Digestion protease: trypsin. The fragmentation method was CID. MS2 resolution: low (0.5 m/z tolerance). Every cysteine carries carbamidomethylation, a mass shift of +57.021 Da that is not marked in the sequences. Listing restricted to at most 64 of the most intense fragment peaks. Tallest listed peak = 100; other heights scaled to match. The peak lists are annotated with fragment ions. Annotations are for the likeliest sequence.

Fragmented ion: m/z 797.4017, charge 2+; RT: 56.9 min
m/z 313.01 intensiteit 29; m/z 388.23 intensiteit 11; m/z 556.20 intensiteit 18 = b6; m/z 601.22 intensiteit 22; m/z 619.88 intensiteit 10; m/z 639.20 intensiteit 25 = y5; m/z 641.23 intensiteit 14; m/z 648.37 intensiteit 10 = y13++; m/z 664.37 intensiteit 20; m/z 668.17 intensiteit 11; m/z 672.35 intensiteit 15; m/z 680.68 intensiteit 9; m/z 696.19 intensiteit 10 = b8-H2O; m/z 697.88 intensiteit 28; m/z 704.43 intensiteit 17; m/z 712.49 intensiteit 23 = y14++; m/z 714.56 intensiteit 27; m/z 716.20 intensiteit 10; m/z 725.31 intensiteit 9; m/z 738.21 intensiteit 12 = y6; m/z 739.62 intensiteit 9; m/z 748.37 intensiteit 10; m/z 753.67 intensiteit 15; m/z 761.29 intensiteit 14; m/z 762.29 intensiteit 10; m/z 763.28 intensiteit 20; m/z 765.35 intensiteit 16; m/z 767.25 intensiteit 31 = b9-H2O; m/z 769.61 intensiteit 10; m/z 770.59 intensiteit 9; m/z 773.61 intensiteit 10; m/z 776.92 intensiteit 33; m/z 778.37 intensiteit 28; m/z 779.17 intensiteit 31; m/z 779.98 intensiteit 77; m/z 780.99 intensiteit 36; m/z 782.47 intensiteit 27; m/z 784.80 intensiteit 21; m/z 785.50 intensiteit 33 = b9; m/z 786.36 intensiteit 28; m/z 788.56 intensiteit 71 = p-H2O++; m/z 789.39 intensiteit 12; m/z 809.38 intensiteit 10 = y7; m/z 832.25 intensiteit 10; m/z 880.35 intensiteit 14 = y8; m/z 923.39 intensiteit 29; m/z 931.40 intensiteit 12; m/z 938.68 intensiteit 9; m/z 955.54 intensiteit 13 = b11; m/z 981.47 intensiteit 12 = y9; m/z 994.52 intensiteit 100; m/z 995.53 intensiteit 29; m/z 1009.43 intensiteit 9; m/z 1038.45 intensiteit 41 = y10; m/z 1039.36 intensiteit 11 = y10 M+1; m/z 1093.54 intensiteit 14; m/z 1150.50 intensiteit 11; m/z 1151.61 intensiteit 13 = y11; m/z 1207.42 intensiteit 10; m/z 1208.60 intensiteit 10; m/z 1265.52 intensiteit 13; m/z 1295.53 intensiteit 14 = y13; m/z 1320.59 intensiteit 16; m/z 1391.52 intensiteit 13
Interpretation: AVQSGLGTAAVM(+15.99)VMDK
Conf.: low, 60%
Close rivals: AVQSGLGTAAVMVM(+15.99)DK, low, 40%
Positional isomers that this scan does not fully resolve.
Observed mass: 1592.789 Da